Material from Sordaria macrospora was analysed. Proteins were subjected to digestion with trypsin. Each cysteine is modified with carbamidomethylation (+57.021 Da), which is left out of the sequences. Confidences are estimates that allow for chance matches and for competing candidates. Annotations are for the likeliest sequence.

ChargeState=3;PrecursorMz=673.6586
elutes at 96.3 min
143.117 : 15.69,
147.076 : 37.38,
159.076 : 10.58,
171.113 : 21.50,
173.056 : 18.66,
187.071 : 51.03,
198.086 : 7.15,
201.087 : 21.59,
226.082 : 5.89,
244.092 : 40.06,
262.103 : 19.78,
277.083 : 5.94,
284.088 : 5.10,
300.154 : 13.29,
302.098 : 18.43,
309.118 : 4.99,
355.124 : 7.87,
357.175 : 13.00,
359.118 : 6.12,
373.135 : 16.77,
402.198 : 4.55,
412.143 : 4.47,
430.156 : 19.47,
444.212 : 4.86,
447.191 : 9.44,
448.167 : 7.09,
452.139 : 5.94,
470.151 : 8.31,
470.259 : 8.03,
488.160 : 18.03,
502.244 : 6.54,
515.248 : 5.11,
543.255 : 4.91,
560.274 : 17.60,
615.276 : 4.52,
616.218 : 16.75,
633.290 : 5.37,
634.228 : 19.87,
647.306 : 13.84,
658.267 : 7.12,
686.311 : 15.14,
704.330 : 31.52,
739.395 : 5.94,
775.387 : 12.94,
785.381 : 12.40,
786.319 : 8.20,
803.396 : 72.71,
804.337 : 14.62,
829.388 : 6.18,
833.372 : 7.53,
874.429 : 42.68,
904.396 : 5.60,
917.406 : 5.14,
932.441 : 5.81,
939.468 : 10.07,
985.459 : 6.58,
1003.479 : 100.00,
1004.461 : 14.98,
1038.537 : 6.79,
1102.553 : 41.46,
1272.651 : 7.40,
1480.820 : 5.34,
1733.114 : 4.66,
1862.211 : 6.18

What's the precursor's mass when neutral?
From (m/z − 1.00728) × 3 we get 2017.954 Da.

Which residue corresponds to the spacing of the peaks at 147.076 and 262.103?
A residue mass of 115.027, that of aspartate (D), matches the observed gap of 115.027.

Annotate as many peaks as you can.
| m/z | ion |
|---|---|
| 143.117 | a2 |
| 147.076 | y2 |
| 159.076 | internal GE-CO |
| 171.113 | b2 |
| 173.056 | internal DG |
| 187.071 | internal GE |
| 201.087 | internal AE |
| 244.092 | y3-H2O |
| 262.103 | y3 |
| 277.083 | internal EM(+15.99) |
| 284.088 | internal GED-H2O |
| 300.154 | b3 |
| 302.098 | internal GED |
| 357.175 | internal GVAE |
| 359.118 | internal GEDG |
| 373.135 | y4-H2O |
| 430.156 | y5-H2O |
| 447.191 | b4 |
| 448.167 | y5 |
| 560.274 | b5 |
| 616.218 | y7-H2O |
| 634.228 | y7 |
| 647.306 | b6 |
| 686.311 | b7-H2O |
| 704.330 | b7 |
| 739.395 | b8-CH4SO |
| 785.381 | b8-H2O |
| 786.319 | y9-H2O |
| 803.396 | b8 |
| 804.337 | y9 |
| 874.429 | b9 |
| 985.459 | b10-H2O |
| 1003.479 | b10 |
| 1102.553 | b11 |
| 1272.651 | b13 |

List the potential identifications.
#1 AVEM(+15.99)LSGVAEVLGLGEGEDGA - 99%

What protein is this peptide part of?
Nucleoporin NUP188 (SMACR_02230, A0A8S8ZMT2), residues 1851 to 1871.

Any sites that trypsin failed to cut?
The peptide contains none.

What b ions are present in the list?
b2, b3, b4, b5, b6, b7, b8, b9, b10, b11 and b13.

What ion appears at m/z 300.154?
The peak at m/z 300.154 belongs to b3, i.e. the first 3 residues (AVE), charge 1+.